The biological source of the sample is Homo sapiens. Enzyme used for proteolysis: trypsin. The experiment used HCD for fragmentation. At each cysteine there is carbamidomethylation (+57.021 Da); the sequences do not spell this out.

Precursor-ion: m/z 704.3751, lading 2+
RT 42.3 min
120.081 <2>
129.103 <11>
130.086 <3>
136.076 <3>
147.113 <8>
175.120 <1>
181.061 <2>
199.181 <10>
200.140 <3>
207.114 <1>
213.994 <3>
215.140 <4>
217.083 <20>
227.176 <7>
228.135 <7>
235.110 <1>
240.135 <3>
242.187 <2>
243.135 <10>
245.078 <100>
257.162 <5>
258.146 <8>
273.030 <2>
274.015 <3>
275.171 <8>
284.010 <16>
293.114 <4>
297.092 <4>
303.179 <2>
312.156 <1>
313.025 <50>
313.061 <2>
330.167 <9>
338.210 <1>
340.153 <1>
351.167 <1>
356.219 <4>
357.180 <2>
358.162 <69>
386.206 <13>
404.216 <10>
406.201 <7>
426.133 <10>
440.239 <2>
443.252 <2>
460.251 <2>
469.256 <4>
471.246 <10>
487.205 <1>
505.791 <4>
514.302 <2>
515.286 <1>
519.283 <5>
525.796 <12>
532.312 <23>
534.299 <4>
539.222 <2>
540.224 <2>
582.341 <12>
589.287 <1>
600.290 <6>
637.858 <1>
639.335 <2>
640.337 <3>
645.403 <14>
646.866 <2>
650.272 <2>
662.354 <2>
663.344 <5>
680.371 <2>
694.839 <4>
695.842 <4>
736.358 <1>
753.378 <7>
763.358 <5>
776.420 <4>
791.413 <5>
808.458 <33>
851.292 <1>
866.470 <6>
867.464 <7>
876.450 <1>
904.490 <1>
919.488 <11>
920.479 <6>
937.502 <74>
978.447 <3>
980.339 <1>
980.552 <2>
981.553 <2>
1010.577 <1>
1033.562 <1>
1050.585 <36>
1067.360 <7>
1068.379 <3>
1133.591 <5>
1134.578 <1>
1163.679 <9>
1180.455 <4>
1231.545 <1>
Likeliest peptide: DELIEYIKEQK (prob. 99%)
Modifications: none; Molecular formula: C63H102N14O22; Monoisotopic mass: 1406.7293 Da; Error: +4.5 ppm; Backbone bonds with an ion: 10 of 10; Source protein: Coiled-coil domain-containing protein 91 (CCDC91, Q7Z6B0); Residues: 394-404; Protein's organism: Homo sapiens
Interpreted peaks: [(245.078, "b2"), (937.502, "y7"), (358.162, "b3"), (1050.585, "y8"), (808.458, "y6"), (532.312, "y4"), (217.083, "a2"), (645.403, "y5"), (386.206, "y3-H2O"), (525.796, "y8^2"), (582.341, "y9^2"), (129.103, "y1-H2O"), (919.488, "y7-H2O"), (404.216, "y3"), (199.181, "int. LI-CO"), (243.135, "int. EL"), (471.246, "b4"), (1163.679, "y9"), (330.167, "a3"), (147.113, "y1"), (258.146, "y2-NH3"), (275.171, "y2"), (406.201, "int. IEY"), (227.176, "int. LI"), (600.290, "b5"), (920.479, "y7-NH3"), (1133.591, "b9"), (257.162, "y2-H2O"), (763.358, "b6"), (519.283, "int. LIEY"), (293.114, "int. EY"), (469.256, "y7^2"), (215.140, "int. EL-CO"), (356.219, "int. ELI"), (136.076, "immonium Y"), (130.086, "y1-NH3"), (646.866, "y10^2"), (443.252, "a4"), (514.302, "y4-H2O"), (242.187, "int. IK"), (460.251, "y7-H2O^2"), (1033.562, "y8-NH3"), (637.858, "y10-H2O^2"), (515.286, "y4-NH3"), (340.153, "b3-H2O"), (876.450, "b7"), (338.210, "int. ELI-H2O")]